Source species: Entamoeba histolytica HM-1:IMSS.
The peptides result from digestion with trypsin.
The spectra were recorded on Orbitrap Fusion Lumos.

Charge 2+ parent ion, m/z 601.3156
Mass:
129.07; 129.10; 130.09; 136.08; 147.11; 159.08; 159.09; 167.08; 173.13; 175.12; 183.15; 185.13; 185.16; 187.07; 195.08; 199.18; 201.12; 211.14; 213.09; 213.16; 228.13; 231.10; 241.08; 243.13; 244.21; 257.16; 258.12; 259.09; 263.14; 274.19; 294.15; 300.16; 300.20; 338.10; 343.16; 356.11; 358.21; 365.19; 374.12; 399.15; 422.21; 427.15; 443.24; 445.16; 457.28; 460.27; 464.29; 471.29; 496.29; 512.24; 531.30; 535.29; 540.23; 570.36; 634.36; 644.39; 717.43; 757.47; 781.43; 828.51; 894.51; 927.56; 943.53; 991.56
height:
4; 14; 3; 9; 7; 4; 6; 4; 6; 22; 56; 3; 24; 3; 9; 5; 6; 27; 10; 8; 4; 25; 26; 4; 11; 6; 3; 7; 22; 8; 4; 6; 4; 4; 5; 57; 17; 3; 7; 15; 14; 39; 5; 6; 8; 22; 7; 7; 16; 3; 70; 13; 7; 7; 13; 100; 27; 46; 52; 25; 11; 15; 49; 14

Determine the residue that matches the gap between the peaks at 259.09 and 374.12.
Gap of 115.03 observed, consistent with residue mass 115.03 for aspartate (D).

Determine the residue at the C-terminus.
It is arginine (R).

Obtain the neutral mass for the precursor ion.
First m/z − 1.00728, then × 2: 1200.617 Da.

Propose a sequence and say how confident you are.
1. EEDALLAWVR [high]

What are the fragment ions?
internal-DA-CO (159.08), imm. W (159.09), y_1 (175.12), internal-AL (185.13), internal-DA (187.07), a_2 (231.10), b_2-H2O (241.08), y_2-NH3 (257.16), internal-AW (258.12), b_2 (259.09), y_2 (274.19), internal-DAL (300.16), b_3-H2O (356.11), b_3 (374.12), b_4-H2O (427.15), y_3-NH3 (443.24), b_4 (445.16), y_3 (460.27), y_4 (531.30), b_5-H2O (540.23), y_5 (644.39), y_6 (757.47), y_7 (828.51), y_8 (943.53)

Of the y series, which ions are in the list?
y1, y2, y3, y4, y5, y6, y7 and y8.

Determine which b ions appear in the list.
b2, b3 and b4.

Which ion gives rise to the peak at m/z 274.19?
The peak at m/z 274.19 is assigned to y_2, which represents the last 2 residues (VR), charge 1+.